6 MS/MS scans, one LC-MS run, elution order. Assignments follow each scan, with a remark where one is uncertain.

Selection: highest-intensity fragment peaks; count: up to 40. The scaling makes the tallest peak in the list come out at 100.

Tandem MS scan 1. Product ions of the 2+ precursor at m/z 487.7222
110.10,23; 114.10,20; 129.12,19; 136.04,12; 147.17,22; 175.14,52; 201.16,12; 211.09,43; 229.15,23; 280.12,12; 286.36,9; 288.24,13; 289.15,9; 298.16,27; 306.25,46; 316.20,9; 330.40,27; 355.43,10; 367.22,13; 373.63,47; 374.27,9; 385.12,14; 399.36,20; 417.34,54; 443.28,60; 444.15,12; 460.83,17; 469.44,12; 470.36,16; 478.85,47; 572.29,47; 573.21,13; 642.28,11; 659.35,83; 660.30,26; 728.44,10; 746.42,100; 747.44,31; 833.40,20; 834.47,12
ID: no peptide assigned

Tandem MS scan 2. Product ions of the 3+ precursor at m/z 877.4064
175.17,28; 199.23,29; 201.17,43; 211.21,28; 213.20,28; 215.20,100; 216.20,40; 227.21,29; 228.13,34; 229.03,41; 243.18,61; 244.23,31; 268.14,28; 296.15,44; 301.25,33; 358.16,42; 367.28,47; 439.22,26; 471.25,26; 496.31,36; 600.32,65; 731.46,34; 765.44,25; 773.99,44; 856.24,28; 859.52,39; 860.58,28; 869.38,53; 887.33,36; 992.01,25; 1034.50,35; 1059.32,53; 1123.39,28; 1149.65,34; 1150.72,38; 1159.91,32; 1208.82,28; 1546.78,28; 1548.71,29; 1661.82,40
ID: ELAAEVEVQDGPNEDGE[-18.0106]MFMRPGK [0.25] or ELAAEVEVQDGPNED[-18.0106]GEMFMRPGK [0.05]
The site of the modification is ambiguous.
Matched peaks under the best match: y3 +PGK (301.25); y9 (1034.50); y10 +D (1149.65); y14 (1546.78); y14 2+ (773.99); y15 +D (1661.82); y19 2+ (1059.32); y20 2+ +E (1123.39); b2 +EL (243.18); b4-H2O (367.28); b5-H2O (496.31); a2 (215.20)

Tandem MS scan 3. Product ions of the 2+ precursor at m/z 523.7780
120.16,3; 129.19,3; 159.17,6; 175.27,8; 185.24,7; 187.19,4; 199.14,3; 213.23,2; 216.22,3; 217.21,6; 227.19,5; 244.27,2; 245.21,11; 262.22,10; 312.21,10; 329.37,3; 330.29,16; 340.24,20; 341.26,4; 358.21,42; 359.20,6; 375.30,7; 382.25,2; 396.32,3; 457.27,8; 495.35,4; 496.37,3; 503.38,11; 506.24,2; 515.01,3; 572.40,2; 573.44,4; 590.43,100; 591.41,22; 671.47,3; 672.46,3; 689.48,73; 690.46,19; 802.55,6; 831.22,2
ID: [+27.9949]-DTLVSQLSR [0.80] or DT[+27.9949]LVSQLSR [0.05]
The site of the modification is ambiguous.
Matched peaks under the best match: y1 +R (175.27); y2 +S (262.22); y3 +L (375.30); y4 +Q (503.38); y5 +S (590.43); y6 +V (689.48); y7 +L (802.55); b3 +[+27.9949]-DTL (358.21); b4 +V (457.27); y2-H2O (244.27); y5-H2O (572.40); y5-NH3 (573.44); y6-H2O (671.47); b2-H2O (227.19); b3-H2O (340.24); a2 (217.21); a3 (330.29); b2 or y2-NH3 (245.21); precursor-H2O 2+ (515.01); b3 13C (359.20); y5 13C (591.41); y6 13C (690.46)

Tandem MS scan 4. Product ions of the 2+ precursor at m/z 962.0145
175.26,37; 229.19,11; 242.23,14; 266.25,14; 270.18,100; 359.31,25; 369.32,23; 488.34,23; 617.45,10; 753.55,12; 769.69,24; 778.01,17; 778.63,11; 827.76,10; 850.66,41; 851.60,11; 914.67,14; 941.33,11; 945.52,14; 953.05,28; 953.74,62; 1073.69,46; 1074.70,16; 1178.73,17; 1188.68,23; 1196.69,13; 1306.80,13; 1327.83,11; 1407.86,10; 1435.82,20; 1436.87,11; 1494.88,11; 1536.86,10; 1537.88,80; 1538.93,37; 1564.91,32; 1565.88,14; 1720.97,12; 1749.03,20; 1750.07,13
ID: [+27.9949]-QLVPIRDQSLQEELAR [0.85]
Stretches of unproven order: Q1-L2, P4-R6, S9-L10, L14-A15
Matched peaks: y1 +R (175.26); y3 +LA (359.31); y4 +E (488.34); y5 +E (617.45); y8 +SLQ (945.52); y9 +Q (1073.69); y10 +D (1188.68); y13 2+ +PIR (778.01); y14 2+ +V (827.76); b2 +[+27.9949]-QL (270.18); b3 +V (369.32); b7 (850.66); b10 +QSL (1178.73); b11 +Q (1306.80); b12 +E (1435.82); b13 +E (1564.91); b15 +LA (1749.03); y2-NH3 (229.19); y11-NH3 (1327.83); y13-NH3 (1537.88); a2 (242.23); a12 (1407.86); a15 (1720.97); y13-H2O or a13 (1536.86); precursor-H2O 2+ (953.05); b7 13C (851.60); y9 13C (1074.70); b12 13C (1436.87); y13-NH3 13C (1538.93); b13 13C (1565.88)

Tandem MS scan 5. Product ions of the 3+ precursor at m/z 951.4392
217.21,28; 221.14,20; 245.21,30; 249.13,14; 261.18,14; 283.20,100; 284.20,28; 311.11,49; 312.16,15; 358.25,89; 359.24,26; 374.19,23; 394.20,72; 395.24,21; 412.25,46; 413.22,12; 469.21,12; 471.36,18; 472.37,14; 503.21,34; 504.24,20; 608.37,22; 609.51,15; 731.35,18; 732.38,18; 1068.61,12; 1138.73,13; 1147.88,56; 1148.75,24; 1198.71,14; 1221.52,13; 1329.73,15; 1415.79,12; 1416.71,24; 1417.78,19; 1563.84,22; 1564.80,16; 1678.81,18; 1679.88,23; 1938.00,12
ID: no peptide assigned

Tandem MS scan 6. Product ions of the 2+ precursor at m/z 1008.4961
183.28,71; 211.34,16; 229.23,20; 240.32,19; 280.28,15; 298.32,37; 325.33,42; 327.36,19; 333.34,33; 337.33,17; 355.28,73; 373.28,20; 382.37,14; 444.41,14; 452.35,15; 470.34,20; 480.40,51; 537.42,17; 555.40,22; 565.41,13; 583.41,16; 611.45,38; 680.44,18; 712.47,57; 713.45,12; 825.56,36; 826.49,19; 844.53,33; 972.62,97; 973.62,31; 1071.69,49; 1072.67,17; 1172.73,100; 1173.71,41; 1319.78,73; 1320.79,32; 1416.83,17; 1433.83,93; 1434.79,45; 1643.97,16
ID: [+27.9949]-EASGPINFTVFLTMFGEK [0.55] or EAS[+27.9949]GPINFTVFLTMFGEK [0.10]
The site of the modification is ambiguous.
Matched peaks under the best match: y3 +GEK (333.34); y4 +F (480.40); y5 +M (611.45); y6 +T (712.47); y7 +L (825.56); y8 +F (972.62); y9 +V (1071.69); y10 +T (1172.73); y11 +F (1319.78); y12 +N (1433.83); y14 +PI (1643.97); b2 +[+27.9949]-EA (229.23); b4 +SG (373.28); b5 +P (470.34); b6 +I (583.41); b8 +NF (844.53); y12-NH3 (1416.83); b2-H2O (211.34); b3-H2O (298.32); b4-H2O (355.28); b5-H2O (452.35); b6-H2O (565.41); b7-NH3 (680.44); a6 (555.40); y6 13C (713.45); y8 13C (973.62); y9 13C (1072.67); y10 13C (1173.71); y11 13C (1320.79); y12 13C (1434.79)

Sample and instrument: The sample was sourced from Homo sapiens. Label-free proteomic profiling of healthy human skeletal muscle biopsies from two groups, to describe molecular differences in muscle under physiological conditions. The proteomes of the two groups were compared as part of a combined morphological, transcriptomic and proteomic study. Experimental condition: material: skeletal muscle biopsy; clinical group: healthy (no neuromuscular disorder); extract: whole tissue protein lysate, tryptic digest. Protein digestion was performed with trypsin. Measured on Orbitrap Fusion Lumos (HCD). The fragment scans are low resolution (about ±0.5 m/z).